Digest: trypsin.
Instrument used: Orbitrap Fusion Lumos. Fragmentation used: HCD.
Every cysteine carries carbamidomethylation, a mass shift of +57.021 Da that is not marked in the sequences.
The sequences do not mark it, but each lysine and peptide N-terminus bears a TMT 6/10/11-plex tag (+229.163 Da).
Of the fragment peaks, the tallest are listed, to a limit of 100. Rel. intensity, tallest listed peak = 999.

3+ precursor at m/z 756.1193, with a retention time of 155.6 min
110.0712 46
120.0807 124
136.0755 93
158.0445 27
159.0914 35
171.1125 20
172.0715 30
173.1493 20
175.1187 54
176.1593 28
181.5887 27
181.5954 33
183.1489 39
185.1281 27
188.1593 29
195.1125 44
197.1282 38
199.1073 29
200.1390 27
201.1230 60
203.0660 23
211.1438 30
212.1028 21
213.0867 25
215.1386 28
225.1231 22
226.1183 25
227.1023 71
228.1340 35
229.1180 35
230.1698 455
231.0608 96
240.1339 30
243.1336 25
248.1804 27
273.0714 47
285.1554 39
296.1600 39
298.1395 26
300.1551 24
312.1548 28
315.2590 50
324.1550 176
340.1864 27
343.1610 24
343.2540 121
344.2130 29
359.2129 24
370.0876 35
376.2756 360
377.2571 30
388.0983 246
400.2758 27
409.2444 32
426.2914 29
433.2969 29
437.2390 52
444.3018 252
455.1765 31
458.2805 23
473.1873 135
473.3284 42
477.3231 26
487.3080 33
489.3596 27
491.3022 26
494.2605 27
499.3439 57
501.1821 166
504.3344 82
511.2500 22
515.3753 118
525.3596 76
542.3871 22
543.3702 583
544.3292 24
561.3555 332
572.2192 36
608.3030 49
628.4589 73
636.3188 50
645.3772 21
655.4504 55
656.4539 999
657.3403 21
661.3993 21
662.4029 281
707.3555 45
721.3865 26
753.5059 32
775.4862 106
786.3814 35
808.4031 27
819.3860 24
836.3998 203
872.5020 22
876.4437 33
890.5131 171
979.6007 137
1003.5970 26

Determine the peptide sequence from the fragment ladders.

Precursor m/z 756.1193 at 3+ works out to 2265.336 Da neutral mass.

y-ion ladder, read starting at the C-terminus, from H2O plus a proton (19.018):
y1 376.2756: +357.2578 = K(+229.16)
y2 504.3344: +128.0588 = Q
y3 561.3555: +57.0211 = G
y4 662.4029: +101.0474 = T
y5 775.4862: +113.0833 = L/I
y6 890.5131: +115.0269 = D
y7 1003.5970: +113.0839 = L/I
Intact peptide (MH+) less the final y ion: 1262.75 = an unread stretch

The b series is read from the N-terminus and starts from a proton (1.007):
b1 343.2540: +342.2467 = L/I with the terminal +229.16
b2 444.3018: +101.0478 = T
b3 543.3702: +99.0684 = V
b4 656.4539: +113.0837 = L/I
b5 753.5059: +97.0520 = P
b7 979.6007: +226.0948 = a gap consistent with E + P

Across the two ladders, b 979.6007 to the complement of y 1003.5970: 284.15 = a gap consistent with Q + R

These steps get as far as LTVLP(226.0948 Da)(284.15 Da)LDLTGQK, leaving the gaps open. L stands for leucine or isoleucine, which have the same mass.

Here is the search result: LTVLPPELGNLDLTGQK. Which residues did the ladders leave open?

PE accounts for the 226.0948 gap (calc. 226.095).
LGN accounts for the 284.15 gap (calc. 284.148).
The whole peptide comes to 2265.335 Da, against 2265.336 measured.

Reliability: firm, 99%
Assigned peaks: 171.11 (internal LG), 172.07 (internal GN), 183.15 (internal LP-28), 195.11 (internal PP), 197.13 (internal LT-18), 199.11 (internal PE-28), 200.14 (internal NL-28), 201.12 (internal TV), 211.14 (internal LP), 215.14 (internal LT), 225.12 (internal EL-18), 227.10 (internal PE), 228.13 (internal NL), 229.12 (internal LD), 230.17 (whole tag), 243.13 (internal EL), 285.16 (internal LGN), 300.16 (internal ELG), 315.26 (a1), 324.16 (internal PPE), 340.19 (internal PEL), 343.16 (internal NLD), 343.25 (b1), 376.28 (y1), 426.29 (b2-18), 437.24 (internal LPPE), 444.30 (b2), 487.31 (y2-17), 494.26 (internal PPELG), 504.33 (y2), 511.25 (internal PELGN), 515.38 (a3), 525.36 (b3-18), 543.37 (b3), 544.33 (y3-17), 561.36 (y3), 608.30 (internal PPELGN), 628.46 (a4), 645.38 (y4-17), 656.45 (b4), 662.40 (y4), 753.51 (b5), 775.49 (y5), 872.50 (y6-18), 890.51 (y6), 979.60 (b7), 1003.60 (y7)